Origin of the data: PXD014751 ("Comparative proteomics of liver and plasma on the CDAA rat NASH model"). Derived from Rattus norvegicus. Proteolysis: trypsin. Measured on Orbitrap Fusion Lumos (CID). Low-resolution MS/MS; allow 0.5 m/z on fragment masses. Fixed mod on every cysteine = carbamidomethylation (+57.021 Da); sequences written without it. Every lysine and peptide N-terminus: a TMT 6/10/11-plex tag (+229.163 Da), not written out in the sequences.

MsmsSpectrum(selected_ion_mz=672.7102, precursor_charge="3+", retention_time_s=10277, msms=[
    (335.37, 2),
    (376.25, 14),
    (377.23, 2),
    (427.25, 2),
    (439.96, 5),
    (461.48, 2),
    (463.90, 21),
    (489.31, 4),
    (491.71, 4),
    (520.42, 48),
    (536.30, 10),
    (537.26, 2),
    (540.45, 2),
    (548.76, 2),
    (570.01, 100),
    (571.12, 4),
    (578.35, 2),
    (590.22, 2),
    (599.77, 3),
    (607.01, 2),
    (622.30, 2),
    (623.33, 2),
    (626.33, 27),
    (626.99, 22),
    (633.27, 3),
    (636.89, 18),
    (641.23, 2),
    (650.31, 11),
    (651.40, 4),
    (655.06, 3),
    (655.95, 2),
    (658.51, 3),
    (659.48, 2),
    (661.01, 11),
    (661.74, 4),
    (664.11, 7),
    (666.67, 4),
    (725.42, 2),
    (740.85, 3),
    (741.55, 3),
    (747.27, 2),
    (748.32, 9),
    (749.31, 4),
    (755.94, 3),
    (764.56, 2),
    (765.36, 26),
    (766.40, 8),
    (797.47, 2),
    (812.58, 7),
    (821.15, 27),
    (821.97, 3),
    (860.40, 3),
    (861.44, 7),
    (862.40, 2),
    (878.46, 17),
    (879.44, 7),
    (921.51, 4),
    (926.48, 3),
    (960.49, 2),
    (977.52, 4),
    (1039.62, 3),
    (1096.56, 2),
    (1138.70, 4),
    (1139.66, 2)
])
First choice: TPAAVQELVLDNCK - 0.99
Molecular formula: C82[13C]8H152N20[15N]2O27S; Precursor error: -2.0 ppm; Source protein: Acidic leucine-rich nuclear phosphoprotein 32 family member B (Anp32b, Q9EST6); Location: 15-28; Neutral mass: 2015.109 Da
Ion assignments:
- y1, 376.25
- y2, 536.30
- y3, 650.31
- y4, 765.36
- y5, 878.46
- y6, 977.52
- b6, 797.47
- b7, 926.48
- b7^2, 463.90
- b8, 1039.62
- b8^2, 520.42
- b9, 1138.70
- b9^2, 570.01
- b10^2, 626.33
- b13^2, 821.15
- y3-NH3, 633.27
- y4-NH3, 748.32
- y5-H2O, 860.40
- y5-NH3, 861.44
- y1 iso1, 377.23
- y2 iso1, 537.26
- y4-NH3 iso1, 749.31
- y4 iso1, 766.40
- y5-NH3 iso1, 862.40
- y5 iso1, 879.44
- b9 iso1, 1139.66